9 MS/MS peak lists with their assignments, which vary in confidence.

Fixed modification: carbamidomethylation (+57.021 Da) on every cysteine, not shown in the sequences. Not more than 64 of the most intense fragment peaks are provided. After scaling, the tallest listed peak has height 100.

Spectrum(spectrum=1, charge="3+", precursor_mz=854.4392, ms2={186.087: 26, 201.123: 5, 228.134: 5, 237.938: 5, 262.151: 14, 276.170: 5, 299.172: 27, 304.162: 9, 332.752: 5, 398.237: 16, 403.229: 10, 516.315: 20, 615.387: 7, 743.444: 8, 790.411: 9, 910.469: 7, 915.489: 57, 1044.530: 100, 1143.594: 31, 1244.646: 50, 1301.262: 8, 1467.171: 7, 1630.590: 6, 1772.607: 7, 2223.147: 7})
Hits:
* GQLVQEFSDVNVTVEGDQVLVER selected as M+1	confident, 98%
Annotation:
| m/z | ion |
|---|---|
| 186.087 | b_2 |
| 201.123 | int(VT) |
| 228.134 | int(VQ) |
| 299.172 | b_3 |
| 304.162 | y_2 |
| 398.237 | b_4 |
| 403.229 | y_3 |
| 516.315 | y_4 |
| 615.387 | y_5 |
| 743.444 | y_6 |
| 915.489 | y_8 |
| 1044.530 | y_9 |
| 1143.594 | y_10 |
| 1244.646 | y_11 |

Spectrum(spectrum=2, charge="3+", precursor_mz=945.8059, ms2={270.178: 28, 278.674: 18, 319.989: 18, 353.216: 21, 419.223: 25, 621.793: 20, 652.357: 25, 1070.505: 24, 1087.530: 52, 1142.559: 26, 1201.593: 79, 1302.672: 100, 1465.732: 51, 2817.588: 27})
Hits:
* VGLYTQTVSEQYYPYIRPQETGNK selected as M+1	tentative, 60%
Annotation:
| m/z | ion |
|---|---|
| 270.178 | b_3 |
| 419.223 | y_4 |
| 1302.672 | y_11 |
| 1465.732 | y_12 |

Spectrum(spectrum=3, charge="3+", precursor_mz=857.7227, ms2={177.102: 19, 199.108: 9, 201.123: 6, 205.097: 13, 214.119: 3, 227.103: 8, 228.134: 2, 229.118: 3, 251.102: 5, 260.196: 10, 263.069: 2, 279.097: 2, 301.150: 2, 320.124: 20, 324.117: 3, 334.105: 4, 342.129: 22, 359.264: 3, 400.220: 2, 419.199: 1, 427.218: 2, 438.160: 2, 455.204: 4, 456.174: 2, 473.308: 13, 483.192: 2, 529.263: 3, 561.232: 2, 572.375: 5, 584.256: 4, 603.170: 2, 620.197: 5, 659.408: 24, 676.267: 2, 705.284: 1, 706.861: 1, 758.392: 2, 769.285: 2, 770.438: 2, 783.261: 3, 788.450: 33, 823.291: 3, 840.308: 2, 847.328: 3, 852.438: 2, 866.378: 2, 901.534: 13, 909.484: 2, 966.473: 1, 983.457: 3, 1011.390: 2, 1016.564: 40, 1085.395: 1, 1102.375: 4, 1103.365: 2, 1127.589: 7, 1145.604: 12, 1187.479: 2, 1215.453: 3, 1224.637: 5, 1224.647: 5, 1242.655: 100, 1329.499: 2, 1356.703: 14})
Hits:
* GFDYGN[Deamidated]NAM[Oxidation]DINPEDIESVNVLK	tentative, 60%
* GFDYGNN[Deamidated]AM[Oxidation]DINPEDIESVNVLK	doubtful, 35%
Positional isomers that this scan does not fully resolve.
Annotation under the best match:
| m/z | ion |
|---|---|
| 177.102 | a_2 |
| 199.108 | int(PE-CO) |
| 201.123 | int(DI-CO) |
| 205.097 | b_2 |
| 214.119 | int(VN) |
| 227.103 | int(PE) |
| 228.134 | int(IN) |
| 229.118 | int(DI) |
| 251.102 | int(DY-CO) |
| 260.196 | y_2 |
| 263.069 | int(M[Oxidation]D) |
| 279.097 | int(DY) |
| 301.150 | int(SVN) |
| 320.124 | b_3 |
| 324.117 | int(PED-H2O) |
| 334.105 | int(AM[Oxidation]D) |
| 342.129 | int(PED) |
| 359.264 | y_3 |
| 400.220 | int(SVNV) |
| 456.174 | int(NPED) |
| 473.308 | y_4 |
| 483.192 | b_4 |
| 572.375 | y_5 |
| 584.256 | int(PEDIE) |
| 659.408 | y_6 |
| 769.285 | b_7 |
| 770.438 | y_7-H2O |
| 788.450 | y_7 |
| 823.291 | b_8-NH3 |
| 840.308 | b_8 |
| 901.534 | y_8 |
| 1016.564 | y_9 |
| 1102.375 | b_10 |
| 1127.589 | y_10-H2O |
| 1145.604 | y_10 |
| 1215.453 | b_11 |
| 1224.647 | y_11-H2O |
| 1242.655 | y_11 |
| 1329.499 | b_12 |
| 1356.703 | y_12 |

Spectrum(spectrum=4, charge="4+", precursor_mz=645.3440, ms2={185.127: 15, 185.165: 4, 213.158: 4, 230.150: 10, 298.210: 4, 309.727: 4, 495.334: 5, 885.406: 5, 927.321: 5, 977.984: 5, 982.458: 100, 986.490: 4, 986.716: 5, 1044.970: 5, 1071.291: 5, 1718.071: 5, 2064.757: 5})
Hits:
* IALVTKPGVTM[Oxidation]ADLGIPDDNEHKK	tentative, 55%
Annotation:
| m/z | ion |
|---|---|
| 185.127 | b_2 |
| 185.165 | int(LV-CO) |
| 213.158 | int(LV) |
| 230.150 | int(TK) |
| 298.210 | b_3 |
| 885.406 | y_7 |
| 982.458 | y_8 |

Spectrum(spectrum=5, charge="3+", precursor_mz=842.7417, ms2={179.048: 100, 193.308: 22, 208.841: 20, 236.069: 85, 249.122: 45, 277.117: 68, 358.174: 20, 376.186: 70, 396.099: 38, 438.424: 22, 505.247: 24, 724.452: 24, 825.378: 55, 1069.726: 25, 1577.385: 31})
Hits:
* EFVFVNNGTKPLIITNAQGSCGC	tentative, 60%
Annotation:
| m/z | ion |
|---|---|
| 179.048 | y_1 |
| 236.069 | y_2 |
| 249.122 | a_2 |
| 277.117 | b_2 |
| 358.174 | b_3-H2O |
| 376.186 | b_3 |
| 396.099 | y_3 |
| 505.247 | b_4-H2O |

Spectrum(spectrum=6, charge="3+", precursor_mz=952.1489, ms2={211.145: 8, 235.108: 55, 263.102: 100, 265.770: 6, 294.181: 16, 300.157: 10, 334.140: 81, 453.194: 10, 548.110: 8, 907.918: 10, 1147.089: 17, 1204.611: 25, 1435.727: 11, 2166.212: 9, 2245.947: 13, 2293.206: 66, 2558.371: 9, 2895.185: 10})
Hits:
* DFAIDPTGNYLLVGHQYTN[Deamidated]DIVIFK	tentative, 55%
* DFAIDPTGNYLLVGHQ[Deamidated]YTNDIVIFK	doubtful, 25%
* DFAIDPTGN[Deamidated]YLLVGHQYTNDIVIFK	doubtful, 5%
Positional isomers that this scan does not fully resolve.
Annotation under the best match:
| m/z | ion |
|---|---|
| 235.108 | a_2 |
| 263.102 | b_2 |
| 294.181 | y_2 |
| 300.157 | int(AID) |
| 334.140 | b_3 |
| 1147.089 | y_20^2+ |
| 1204.611 | y_21^2+ |
| 1435.727 | y_12 |
| 2293.206 | y_20 |

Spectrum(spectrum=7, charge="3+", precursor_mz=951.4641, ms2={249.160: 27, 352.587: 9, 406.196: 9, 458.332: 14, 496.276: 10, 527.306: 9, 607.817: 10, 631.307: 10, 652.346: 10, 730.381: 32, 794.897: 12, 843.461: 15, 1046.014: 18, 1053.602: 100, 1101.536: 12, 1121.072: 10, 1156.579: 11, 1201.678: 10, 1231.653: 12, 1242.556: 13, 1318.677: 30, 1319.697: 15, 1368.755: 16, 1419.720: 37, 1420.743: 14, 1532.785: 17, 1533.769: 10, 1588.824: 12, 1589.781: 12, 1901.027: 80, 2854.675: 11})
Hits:
* LYELDGYGHGM[Oxidation]TEPAFPLLVNEVNR selected as M+2	fairly confident, 90%
Annotation:
| m/z | ion |
|---|---|
| 249.160 | a_2 |
| 406.196 | b_3 |
| 527.306 | y_9^2+ |
| 631.307 | y_5 |
| 730.381 | y_6 |
| 843.461 | y_7 |
| 1053.602 | y_9 |
| 1101.536 | b_20-H2O^2+ |
| 1368.755 | y_12 |

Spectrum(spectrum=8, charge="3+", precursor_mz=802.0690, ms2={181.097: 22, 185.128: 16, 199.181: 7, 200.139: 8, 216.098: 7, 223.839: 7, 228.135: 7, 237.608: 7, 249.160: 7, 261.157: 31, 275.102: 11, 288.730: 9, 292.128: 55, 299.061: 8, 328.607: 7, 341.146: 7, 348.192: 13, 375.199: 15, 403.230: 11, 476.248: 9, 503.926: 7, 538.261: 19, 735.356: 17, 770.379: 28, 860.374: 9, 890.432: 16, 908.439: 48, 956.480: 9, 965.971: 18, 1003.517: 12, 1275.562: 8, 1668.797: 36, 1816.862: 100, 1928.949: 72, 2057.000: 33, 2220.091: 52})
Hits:
* ALYQIFEAYRPINSAEYNNK	fairly confident, 90%
Annotation:
| m/z | ion |
|---|---|
| 185.128 | b_2 |
| 200.139 | int(IN-CO) |
| 228.135 | int(IN) |
| 261.157 | y_2 |
| 292.128 | int(YQ) |
| 348.192 | b_3 |
| 375.199 | y_3 |
| 476.248 | b_4 |
| 538.261 | y_4 |
| 770.379 | y_13^2+ |
| 908.439 | y_15^2+ |
| 1668.797 | y_14 |
| 1928.949 | y_16 |
| 2057.000 | y_17 |
| 2220.091 | y_18 |

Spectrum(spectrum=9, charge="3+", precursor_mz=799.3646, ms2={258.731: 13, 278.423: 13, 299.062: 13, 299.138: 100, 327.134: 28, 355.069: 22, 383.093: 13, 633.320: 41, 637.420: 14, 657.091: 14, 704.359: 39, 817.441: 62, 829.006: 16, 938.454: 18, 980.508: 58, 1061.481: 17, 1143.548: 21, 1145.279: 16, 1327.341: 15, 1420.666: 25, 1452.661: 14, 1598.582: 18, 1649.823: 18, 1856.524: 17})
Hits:
* YYEQYDIYNYYLAGADDKK selected as M+1	fairly confident, 90%
Annotation:
| m/z | ion |
|---|---|
| 299.138 | a_2 |
| 327.134 | b_2 |
| 633.320 | y_6 |
| 704.359 | y_7 |
| 817.441 | y_8 |
| 980.508 | y_9 |
| 1420.666 | y_12 |

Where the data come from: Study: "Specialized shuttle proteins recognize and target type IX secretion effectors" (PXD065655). Sampled organism(s): Flavobacterium johnsoniae. Cells cross-linked with DSSO, lysed in DDM, anti-GFP agarose pull-down, short SDS-PAGE stacking, in-gel trypsin digest; nanoLC C18 50 cm, Q Exactive Plus, data-dependent top-10 HCD, label-free quantification. The protein sample was treated with trypsin for digestion. Acquisition was done on Q Exactive Plus. Fragments with a clear isotope pattern were recalculated as singly charged ions.